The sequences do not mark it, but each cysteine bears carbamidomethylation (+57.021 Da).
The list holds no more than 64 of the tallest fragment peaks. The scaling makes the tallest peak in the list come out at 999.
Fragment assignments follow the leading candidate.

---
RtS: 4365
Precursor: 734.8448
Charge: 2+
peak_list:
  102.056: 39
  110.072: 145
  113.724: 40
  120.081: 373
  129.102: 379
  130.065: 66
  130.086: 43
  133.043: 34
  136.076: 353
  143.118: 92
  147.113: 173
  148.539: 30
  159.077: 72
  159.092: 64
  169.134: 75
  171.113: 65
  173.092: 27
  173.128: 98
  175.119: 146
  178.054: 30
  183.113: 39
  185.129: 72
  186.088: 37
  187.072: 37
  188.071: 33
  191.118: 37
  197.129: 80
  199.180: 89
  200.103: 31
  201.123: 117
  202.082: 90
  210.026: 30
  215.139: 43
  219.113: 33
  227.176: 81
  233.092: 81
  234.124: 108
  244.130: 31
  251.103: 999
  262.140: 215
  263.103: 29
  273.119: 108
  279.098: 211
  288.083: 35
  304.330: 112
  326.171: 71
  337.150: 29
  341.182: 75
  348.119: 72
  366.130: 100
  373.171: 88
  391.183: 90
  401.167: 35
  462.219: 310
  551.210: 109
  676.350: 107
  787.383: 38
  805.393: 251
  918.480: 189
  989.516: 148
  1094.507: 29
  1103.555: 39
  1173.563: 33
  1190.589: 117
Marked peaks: 147.113 [y1 +K], 262.140 [y2 +D], 391.183 [y3 +E], 462.219 [y4 +A], 676.350 [y6 +TI], 805.393 [y7 +E], 918.480 [y8 +L], 989.516 [y9 +A], 1103.555 [y10 +N], 1190.589 [y11 +S], 279.098 [b2 +DY], 366.130 [b3 +S], 551.210 [b5 +NA], 129.102 [y1-H2O], 130.086 [y1-NH3], 244.130 [y2-H2O], 373.171 [y3-H2O], 787.383 [y7-H2O], 1173.563 [y11-NH3], 348.119 [b3-H2O], 251.103 [a2], 185.129 [internal-AL], 186.088 [internal-NA], 197.129 [internal-TI-H2O], 202.082 [internal-SN], 215.139 [internal-TI], 273.119 [internal-SNA], 102.056 [imm. E], 136.076 [imm. Y]
Suggested sequence: DYSNALETIAEDK
How sure: secure, 99%
Runners-up: n/a
PTMs: none
Molecular formula: C62H97N15O26
Monoisotopic mass: 1467.6729 Da
Error: +1.4 ppm

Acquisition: Proteins were digested with trypsin. Spectrometer: Q Exactive.